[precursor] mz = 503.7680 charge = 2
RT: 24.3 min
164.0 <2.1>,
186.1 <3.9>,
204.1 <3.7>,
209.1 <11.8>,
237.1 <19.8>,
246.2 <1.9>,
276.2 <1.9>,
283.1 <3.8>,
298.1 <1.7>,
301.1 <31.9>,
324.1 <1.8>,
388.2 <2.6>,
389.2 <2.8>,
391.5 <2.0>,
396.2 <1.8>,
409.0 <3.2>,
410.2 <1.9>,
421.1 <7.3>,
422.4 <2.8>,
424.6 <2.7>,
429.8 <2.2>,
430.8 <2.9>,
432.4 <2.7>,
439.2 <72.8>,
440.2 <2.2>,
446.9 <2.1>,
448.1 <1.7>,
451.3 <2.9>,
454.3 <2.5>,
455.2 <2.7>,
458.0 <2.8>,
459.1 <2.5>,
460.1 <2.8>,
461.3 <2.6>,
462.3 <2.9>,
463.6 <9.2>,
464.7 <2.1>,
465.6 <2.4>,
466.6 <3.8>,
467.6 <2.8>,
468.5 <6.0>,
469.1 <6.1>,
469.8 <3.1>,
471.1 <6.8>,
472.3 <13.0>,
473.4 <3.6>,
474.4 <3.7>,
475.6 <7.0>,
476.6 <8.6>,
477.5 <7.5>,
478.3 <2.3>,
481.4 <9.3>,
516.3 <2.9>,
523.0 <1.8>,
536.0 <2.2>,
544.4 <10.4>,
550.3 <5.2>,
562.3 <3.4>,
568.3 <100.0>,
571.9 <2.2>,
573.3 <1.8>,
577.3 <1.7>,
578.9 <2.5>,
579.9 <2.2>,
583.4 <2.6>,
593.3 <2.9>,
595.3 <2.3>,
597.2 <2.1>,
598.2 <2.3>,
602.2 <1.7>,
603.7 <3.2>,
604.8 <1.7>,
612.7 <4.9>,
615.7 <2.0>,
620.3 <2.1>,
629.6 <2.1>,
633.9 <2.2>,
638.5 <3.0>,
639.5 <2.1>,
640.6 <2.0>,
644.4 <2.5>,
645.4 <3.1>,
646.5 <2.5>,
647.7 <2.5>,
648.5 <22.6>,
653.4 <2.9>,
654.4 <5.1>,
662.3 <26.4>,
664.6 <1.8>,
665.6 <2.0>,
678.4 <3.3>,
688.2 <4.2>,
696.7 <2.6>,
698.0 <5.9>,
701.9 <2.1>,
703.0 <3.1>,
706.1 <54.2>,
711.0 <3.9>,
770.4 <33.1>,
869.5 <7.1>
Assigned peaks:
mz,ion
186.1,y_2-H2O
204.1,y_2
209.1,a_2
237.1,b_2
283.1,y_3-H2O
301.1,y_3
324.1,b_3
421.1,b_4-H2O
439.2,b_4
440.2,b_4 iso1
568.3,y_6
593.3,b_6
770.4,y_8
869.5,y_9
Shortlist:
1. HVSDPGLPGK 99%
Modifications: none
Calculated monoisotopic mass: 1005.5243 Da
Precursor error: -2.9 ppm
Cleavages seen: 7 of 9
Precursor neutral mass: 1005.521 Da
Order not fixed by the main ion series: P5-G6, G9-K10

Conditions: The study's record names Mus musculus and Rattus norvegicus. Experimental condition: material: brain membrane fraction; treatment: affinity purification with anti-NRX3; method: Orbitrap Elite, CID top10. Proteins were digested with trypsin. Fragment ions were generated by CID. MS2 resolution: low (0.5 m/z tolerance).